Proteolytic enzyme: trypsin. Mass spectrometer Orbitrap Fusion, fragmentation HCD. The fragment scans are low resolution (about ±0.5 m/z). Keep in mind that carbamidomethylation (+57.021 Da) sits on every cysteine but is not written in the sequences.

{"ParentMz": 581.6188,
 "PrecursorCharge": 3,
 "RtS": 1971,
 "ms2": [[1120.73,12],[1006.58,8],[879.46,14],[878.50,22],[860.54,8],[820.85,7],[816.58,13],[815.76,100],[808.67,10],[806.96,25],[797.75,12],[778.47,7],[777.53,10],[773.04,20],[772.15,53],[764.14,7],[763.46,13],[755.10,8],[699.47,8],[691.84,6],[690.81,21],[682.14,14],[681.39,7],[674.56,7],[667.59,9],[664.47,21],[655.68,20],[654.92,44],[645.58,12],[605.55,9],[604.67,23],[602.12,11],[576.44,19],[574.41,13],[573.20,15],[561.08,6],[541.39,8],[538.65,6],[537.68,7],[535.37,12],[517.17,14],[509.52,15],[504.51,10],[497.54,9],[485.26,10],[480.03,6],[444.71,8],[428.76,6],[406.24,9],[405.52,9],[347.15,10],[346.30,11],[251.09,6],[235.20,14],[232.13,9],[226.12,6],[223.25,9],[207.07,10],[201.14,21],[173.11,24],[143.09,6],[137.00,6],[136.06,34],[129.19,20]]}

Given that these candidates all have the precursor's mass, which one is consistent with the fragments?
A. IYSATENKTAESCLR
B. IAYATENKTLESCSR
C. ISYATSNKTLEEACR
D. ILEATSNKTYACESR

C. How many b and y ions match? 7 for A, 3 for B, 14 for C and 4 for D.

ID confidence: 0.99
Peak assignments: 406.24 is y3, 535.37 is y4, 664.47 is y5, 777.53 is y6, 878.50 is y7, 1006.58 is y8, 1120.73 is y9, 561.08 is y9²⁺, 604.67 is y10²⁺, 654.92 is y11²⁺, 690.81 is y12²⁺, 772.15 is y13²⁺, 815.76 is y14²⁺, 201.14 is b2, 681.39 is y12-H2O²⁺, 346.30 is b3-H2O, 173.11 is a2, 136.06 is imm Y, 778.47 is y6 M+1, 879.46 is y7 M+1